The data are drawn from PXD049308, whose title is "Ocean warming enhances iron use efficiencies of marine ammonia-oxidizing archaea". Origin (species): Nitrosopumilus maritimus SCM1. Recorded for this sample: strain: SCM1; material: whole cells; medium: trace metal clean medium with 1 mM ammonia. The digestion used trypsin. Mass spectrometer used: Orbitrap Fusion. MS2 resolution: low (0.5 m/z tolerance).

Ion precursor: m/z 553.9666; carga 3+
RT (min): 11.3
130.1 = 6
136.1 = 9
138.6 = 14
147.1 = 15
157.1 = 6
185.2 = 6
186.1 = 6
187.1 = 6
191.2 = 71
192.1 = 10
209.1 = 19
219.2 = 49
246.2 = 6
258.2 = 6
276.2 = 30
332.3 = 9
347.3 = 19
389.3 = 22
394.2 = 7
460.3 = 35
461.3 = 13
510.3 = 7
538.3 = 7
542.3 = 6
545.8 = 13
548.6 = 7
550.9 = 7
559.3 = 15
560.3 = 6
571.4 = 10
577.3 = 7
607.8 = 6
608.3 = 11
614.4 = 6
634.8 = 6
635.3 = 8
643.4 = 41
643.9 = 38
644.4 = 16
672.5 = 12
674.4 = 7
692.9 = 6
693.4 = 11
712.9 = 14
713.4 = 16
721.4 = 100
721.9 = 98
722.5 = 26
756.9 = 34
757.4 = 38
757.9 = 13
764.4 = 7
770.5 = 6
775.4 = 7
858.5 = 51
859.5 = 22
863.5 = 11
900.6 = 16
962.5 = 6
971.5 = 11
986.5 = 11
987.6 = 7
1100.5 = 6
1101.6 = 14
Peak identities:
m/z 147.1: y1
m/z 332.3: y3
m/z 389.3: y4
m/z 460.3: y5
m/z 559.3: y6
m/z 672.5: y7
m/z 858.5: y9
m/z 986.5: y10
m/z 1100.5: y11
m/z 550.9: y11++
m/z 608.3: y12++
m/z 643.4: y13++
m/z 692.9: y14++
m/z 721.4: y15++
m/z 756.9: y16++
m/z 219.2: b2
m/z 276.2: b3
m/z 674.4: b7
m/z 1101.6: b11
m/z 130.1: y1-NH3
m/z 971.5: b10-NH3
m/z 191.2: a2
m/z 347.3: a4
m/z 138.6: b3++ or y2++
m/z 461.3: y5 13C
m/z 987.6: y10 13C
First choice: FAGVANNKGELVAGGQK (99%)
Modifications: none
Formula: C72H118N22O23
Precursor error: +2.4 ppm
Intensity explained: 54%
Bond coverage: 14 of 16
Protein match: Roadblock/LAMTOR2 domain-containing protein (Nmar_0589, A9A356)
Residues: 21-37
Taxon: Nitrosopumilus maritimus
Stretches of unproven order: G9-E10, G15-Q16